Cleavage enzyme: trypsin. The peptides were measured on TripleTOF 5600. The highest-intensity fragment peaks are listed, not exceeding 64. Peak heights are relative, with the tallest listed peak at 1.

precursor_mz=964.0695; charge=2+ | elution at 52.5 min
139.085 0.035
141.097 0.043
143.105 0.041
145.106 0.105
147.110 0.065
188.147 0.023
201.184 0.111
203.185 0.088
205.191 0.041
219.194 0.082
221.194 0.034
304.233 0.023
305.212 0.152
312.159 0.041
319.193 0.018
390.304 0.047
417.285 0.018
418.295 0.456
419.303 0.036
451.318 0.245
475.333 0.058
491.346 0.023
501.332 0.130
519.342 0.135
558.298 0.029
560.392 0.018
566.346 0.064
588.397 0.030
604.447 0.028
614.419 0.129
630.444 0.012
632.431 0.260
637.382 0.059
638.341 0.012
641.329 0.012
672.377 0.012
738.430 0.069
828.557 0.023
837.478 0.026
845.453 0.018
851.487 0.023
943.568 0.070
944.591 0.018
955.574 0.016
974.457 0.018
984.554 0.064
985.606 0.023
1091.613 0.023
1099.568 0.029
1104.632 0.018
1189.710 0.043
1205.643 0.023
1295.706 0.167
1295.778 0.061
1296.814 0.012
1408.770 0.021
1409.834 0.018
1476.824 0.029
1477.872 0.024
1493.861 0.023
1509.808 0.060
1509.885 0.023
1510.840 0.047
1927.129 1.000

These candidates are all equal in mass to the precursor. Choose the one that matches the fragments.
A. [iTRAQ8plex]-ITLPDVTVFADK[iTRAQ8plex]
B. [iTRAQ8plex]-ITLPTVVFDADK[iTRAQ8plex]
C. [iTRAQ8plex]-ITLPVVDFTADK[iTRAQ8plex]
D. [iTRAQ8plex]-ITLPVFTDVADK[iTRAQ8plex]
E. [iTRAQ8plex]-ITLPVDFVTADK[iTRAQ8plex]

Choice E ([iTRAQ8plex]-ITLPVDFVTADK[iTRAQ8plex]).

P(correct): 0.99
What each peak is: {"cleaved tag": 305.21, "a1": 390.30, "b1": 418.30, "y1": 451.32, "a2": 491.35, "b2-H2O": 501.33, "b2": 519.34, "y2": 566.35, "b3-H2O": 614.42, "b3": 632.43, "y3": 637.38, "y4": 738.43, "b5": 828.56, "b6": 943.57, "p-NH3^2": 955.57, "y6": 984.55, "b8": 1189.71, "y9": 1295.71, "b11": 1476.82, "p": 1927.13}